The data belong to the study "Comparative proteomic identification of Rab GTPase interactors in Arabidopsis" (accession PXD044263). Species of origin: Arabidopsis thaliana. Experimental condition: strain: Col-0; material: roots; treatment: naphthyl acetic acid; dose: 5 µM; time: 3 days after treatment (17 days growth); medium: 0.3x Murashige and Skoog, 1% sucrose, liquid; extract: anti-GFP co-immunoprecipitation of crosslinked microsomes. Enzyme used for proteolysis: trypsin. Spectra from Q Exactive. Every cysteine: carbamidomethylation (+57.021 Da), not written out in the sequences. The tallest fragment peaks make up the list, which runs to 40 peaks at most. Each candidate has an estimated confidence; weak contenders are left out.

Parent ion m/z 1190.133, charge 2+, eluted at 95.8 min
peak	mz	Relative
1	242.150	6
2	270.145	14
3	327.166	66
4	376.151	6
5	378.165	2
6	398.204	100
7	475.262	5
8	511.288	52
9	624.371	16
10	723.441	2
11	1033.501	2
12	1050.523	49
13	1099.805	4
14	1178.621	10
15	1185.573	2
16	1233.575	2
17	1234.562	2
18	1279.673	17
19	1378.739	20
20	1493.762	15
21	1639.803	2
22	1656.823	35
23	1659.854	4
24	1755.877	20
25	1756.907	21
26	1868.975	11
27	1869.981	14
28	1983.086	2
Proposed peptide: [Formyl]-GALGALLVYDVTKPTTFENVSR (prob. 90%)
Modifications: formylation on the N-terminus; Calculated monoisotopic mass: 2378.2482 Da; Intensity explained: 87%; Bond coverage: 12 of 21; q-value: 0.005; Neutral mass: 2378.251 Da; Order not fixed by the main ion series: G1-L3, P14-E18, N19-R22
Marked peaks:
b5: 398.204
b4: 327.166
b6: 511.288
y9: 1050.523
y14: 1656.823
y12: 1378.739
y11: 1279.673
b7: 624.371
y13: 1493.762
b3: 270.145
y16 isotope: 1869.981
y16: 1868.975
y10: 1178.621
a3: 242.150
y4: 475.262
y9-NH3: 1033.501
b8: 723.441
y14-NH3: 1639.803
internal-VYD: 378.165